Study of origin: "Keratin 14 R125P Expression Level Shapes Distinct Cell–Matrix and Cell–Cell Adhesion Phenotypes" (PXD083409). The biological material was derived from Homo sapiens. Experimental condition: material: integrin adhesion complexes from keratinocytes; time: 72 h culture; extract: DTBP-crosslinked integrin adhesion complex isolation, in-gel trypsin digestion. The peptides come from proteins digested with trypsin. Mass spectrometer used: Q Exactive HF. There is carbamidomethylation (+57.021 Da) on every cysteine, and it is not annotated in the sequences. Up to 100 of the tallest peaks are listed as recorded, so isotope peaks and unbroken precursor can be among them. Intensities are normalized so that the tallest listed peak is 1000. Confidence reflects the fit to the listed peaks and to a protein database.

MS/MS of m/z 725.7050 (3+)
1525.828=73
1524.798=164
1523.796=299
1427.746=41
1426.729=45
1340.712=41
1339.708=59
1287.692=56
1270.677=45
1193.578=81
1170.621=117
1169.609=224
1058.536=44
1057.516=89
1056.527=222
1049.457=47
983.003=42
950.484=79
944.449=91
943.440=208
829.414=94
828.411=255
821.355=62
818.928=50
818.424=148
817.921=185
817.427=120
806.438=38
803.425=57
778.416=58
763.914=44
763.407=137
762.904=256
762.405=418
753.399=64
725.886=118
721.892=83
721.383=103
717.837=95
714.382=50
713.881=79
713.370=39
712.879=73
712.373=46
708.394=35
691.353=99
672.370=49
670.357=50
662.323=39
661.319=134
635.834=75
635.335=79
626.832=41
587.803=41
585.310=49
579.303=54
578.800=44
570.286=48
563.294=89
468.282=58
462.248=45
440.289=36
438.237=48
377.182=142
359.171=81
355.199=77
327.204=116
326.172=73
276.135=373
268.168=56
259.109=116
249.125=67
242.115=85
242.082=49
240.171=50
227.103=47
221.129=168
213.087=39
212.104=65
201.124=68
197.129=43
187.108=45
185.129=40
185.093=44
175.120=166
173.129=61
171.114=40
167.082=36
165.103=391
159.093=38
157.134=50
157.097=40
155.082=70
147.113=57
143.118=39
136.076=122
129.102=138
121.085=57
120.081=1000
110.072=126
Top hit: FQTFQPSGILLDHQTWTR - near certain
PTMs: none
Formula: C100H147N27O28
Bond coverage: 14 of 17
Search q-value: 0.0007
Organism: Homo sapiens
Neutral mass: 2174.093 Da
Termini: one end was not made by the enzyme
Peak assignments:
110.072  imm. H
120.081  imm. F
121.085  imm. F 13C
143.118  int. GI-CO
157.097  int. PS-CO
159.093  imm. W
167.082  int. PS-H2O
171.114  int. GI
175.120  y1
185.093  int. PS
221.129  int. TF-CO
242.115  int. PSG
249.125  int. TF
259.109  b2-NH3
276.135  b2
355.199  int. PSGI
359.171  b3-H2O
377.182  b3
462.248  y3
468.282  int. PSGIL
563.294  y4
585.310  y9++
670.357  y11++
691.353  y5
713.881  y12++
714.382  y12++ 13C
753.399  y13-H2O++
762.405  y13++
762.904  y13++ 13C
763.407  y13++ 13C2
763.914  y13++ 13C3
817.427  y14-H2O++
817.921  y14-NH3++
818.424  y14-NH3++ 13C
818.928  y14-NH3++ 13C2
828.411  y6
829.414  y6 13C
943.440  y7
944.449  y7 13C
950.484  b16++
1056.527  y8
1169.609  y9
1170.621  y9 13C
1339.708  y11
1340.712  y11 13C
1426.729  y12
1523.796  y13
1524.798  y13 13C